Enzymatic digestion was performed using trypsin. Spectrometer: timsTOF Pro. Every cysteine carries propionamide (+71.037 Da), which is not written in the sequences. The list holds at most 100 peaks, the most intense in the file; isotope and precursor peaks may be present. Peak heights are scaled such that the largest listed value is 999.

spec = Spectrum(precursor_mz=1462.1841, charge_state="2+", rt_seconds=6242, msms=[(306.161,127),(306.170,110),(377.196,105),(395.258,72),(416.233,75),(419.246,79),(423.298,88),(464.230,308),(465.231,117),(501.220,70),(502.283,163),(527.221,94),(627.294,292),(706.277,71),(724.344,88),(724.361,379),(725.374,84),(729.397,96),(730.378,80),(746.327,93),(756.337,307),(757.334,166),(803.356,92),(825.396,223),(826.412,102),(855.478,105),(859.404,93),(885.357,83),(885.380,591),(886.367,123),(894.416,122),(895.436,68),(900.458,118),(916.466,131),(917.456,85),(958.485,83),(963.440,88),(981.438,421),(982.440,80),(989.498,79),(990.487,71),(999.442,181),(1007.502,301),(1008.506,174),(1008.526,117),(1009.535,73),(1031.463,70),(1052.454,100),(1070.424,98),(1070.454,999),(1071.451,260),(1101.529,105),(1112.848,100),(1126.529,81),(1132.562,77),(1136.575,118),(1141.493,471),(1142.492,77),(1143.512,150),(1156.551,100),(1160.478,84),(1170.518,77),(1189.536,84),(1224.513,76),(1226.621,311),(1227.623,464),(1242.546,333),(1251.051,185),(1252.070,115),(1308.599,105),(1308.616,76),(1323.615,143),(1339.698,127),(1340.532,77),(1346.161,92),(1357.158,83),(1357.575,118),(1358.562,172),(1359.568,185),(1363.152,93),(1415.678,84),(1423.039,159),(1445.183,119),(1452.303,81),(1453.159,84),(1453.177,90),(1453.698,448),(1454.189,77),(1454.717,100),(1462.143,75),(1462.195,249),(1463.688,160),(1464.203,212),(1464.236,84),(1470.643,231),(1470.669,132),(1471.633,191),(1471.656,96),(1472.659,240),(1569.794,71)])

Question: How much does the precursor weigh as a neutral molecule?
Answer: With 1.00728 as the proton mass, (m/z − 1.00728) × 2 = 2922.354 Da.

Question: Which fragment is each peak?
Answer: 1070.454 [y9], 885.380 [y7], 1141.493 [y10], 1453.698 [b13], 981.438 [b9-18], 1242.546 [y11], 464.230 [y4], 756.337 [y6], 627.294 [y5], 1071.451 [y9 isotope], 1462.195 [precursor^2], 1470.643 [y13], 825.396 [b8], 1251.051 [y22^2], 999.442 [b9], 757.334 [y6 isotope], 1323.615 [b12-17], 306.161 [y2], 1357.575 [y12], 465.231 [y4 isotope], 377.196 [y3], 1052.454 [y9-18], 1471.656 [y13 isotope], 1453.177 [precursor-18^2], 724.344 [b7], 1357.158 [y24^2], 982.440 [b9-18 isotope], 1142.492 [y10 isotope], 1340.532 [y12-17], 1224.513 [y11-18]

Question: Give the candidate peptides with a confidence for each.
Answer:
  [-17.0265]-QVVIDGETCLLDILDTAGQEEYSAMR (prob. 99%)

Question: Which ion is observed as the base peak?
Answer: For m/z 1070.454, the assignment is y9: the last 9 residues (GQEEYSAMR), charge 1+.